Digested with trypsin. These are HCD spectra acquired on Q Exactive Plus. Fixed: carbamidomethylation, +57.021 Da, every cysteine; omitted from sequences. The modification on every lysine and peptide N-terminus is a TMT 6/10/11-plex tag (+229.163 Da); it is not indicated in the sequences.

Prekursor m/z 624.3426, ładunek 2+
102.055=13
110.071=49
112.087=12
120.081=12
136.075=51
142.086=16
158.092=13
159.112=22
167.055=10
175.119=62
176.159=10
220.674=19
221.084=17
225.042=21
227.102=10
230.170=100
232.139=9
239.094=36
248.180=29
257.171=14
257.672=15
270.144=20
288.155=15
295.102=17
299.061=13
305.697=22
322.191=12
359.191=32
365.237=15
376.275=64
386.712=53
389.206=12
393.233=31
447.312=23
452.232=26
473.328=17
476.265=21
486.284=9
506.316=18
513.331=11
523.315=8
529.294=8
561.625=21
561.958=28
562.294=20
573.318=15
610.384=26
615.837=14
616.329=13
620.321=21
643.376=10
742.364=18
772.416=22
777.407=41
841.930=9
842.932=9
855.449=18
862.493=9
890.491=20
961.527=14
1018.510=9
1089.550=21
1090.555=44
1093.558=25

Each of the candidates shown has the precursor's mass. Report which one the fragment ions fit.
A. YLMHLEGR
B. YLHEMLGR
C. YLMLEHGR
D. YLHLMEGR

The peptide is YLHEMLGR (B).

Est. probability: 99%
Fragment matches:
  102.055 immonium E
  110.071 immonium H
  112.087 immonium R-17
  136.075 immonium Y
  158.092 y1-17
  175.119 y1
  230.170 tag ion
  232.139 y2
  365.237 a1
  386.712 b4^2
  393.233 b1
  452.232 b5^2
  476.265 y4
  506.316 b2
  643.376 b3
  742.364 y6
  772.416 b4
  855.449 y7